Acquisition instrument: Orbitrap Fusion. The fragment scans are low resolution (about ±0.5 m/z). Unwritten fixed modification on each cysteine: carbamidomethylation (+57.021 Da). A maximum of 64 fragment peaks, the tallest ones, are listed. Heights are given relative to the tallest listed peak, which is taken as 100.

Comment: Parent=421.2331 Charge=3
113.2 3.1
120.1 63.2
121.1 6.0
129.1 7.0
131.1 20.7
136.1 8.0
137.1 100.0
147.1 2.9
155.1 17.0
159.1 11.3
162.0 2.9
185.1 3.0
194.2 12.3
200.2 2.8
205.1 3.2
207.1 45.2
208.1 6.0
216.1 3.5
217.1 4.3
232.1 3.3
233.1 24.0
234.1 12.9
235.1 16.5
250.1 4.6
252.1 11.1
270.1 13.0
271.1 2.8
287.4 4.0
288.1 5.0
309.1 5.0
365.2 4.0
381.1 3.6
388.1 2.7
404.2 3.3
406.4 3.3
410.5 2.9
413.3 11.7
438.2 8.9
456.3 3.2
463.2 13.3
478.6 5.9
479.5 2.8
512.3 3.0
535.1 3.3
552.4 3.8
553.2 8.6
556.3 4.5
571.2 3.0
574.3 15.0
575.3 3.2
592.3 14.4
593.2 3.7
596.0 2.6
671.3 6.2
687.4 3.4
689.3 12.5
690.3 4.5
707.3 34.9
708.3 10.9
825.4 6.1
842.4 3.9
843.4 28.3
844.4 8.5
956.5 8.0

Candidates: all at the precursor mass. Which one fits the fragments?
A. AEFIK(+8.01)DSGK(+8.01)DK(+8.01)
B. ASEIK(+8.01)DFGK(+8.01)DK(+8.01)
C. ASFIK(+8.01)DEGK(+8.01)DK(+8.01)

Answer: C, ASFIK(+8.01)DEGK(+8.01)DK(+8.01).

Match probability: 99%
Peak identities: 155.1 [y_1]; 270.1 [y_2]; 406.4 [y_3]; 463.2 [y_4]; 232.1 [y_4++]; 592.3 [y_5]; 707.3 [y_6]; 843.4 [y_7]; 956.5 [y_8]; 552.4 [y_9++]; 596.0 [y_10++]; 159.1 [b_2]; 137.1 [y_1-H2O]; 252.1 [y_2-H2O]; 574.3 [y_5-H2O]; 825.4 [y_7-H2O]; 413.3 [y_7-H2O++]; 131.1 [a_2]; 120.1 [immonium F]; 593.2 [y_5 13C]; 708.3 [y_6 13C]; 844.4 [y_7 13C]